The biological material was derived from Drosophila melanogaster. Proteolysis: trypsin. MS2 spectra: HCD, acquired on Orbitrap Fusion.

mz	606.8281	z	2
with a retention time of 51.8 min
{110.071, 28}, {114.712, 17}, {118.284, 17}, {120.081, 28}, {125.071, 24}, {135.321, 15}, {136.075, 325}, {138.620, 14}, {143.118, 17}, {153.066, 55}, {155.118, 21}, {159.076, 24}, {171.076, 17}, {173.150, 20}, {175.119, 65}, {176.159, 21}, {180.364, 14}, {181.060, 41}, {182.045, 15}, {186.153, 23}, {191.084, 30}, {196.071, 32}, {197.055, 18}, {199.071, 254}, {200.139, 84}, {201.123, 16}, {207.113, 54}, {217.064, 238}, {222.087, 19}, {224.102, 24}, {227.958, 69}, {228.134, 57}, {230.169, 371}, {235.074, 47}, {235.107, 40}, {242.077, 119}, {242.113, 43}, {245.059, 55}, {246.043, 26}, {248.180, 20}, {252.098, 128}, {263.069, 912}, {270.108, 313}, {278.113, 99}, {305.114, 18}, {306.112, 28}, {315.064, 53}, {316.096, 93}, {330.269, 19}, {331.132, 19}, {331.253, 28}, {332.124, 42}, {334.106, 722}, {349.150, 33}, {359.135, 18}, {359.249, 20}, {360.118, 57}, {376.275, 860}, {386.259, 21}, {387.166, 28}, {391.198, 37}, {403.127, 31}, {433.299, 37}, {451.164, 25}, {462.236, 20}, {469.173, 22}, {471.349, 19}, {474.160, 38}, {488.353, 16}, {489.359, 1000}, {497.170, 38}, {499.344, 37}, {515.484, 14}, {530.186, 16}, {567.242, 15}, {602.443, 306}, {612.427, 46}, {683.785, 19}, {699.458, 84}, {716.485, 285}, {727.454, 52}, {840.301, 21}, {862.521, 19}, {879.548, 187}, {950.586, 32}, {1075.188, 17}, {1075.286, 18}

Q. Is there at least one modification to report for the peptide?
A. Reportable modification: yes; oxidation on M1 and a TMT 6/10/11-plex tag on K8.

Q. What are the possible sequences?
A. M[Oxidation]DAYNIIK[TMT6plex] [0.99]

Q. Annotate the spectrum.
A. 136.075 -> immonium Y, 199.071 -> b2-CH4SO, 200.139 -> int NI-CO, 207.113 -> int AY-CO, 228.134 -> int NI, 230.169 -> intact tag, 235.074 -> a2, 235.107 -> int AY, 245.059 -> b2-H2O, 263.069 -> b2, 270.108 -> b3-CH4SO, 278.113 -> int YN, 306.112 -> a3, 316.096 -> b3-H2O, 334.106 -> b3, 349.150 -> int AYN, 359.249 -> y1-NH3, 376.275 -> y1, 391.198 -> int YNI, 462.236 -> int AYNI, 469.173 -> a4, 471.349 -> y2-H2O, 489.359 -> y2, 497.170 -> b4, 602.443 -> y3, 699.458 -> y4-NH3, 716.485 -> y4, 862.521 -> y5-NH3, 879.548 -> y5, 950.586 -> y6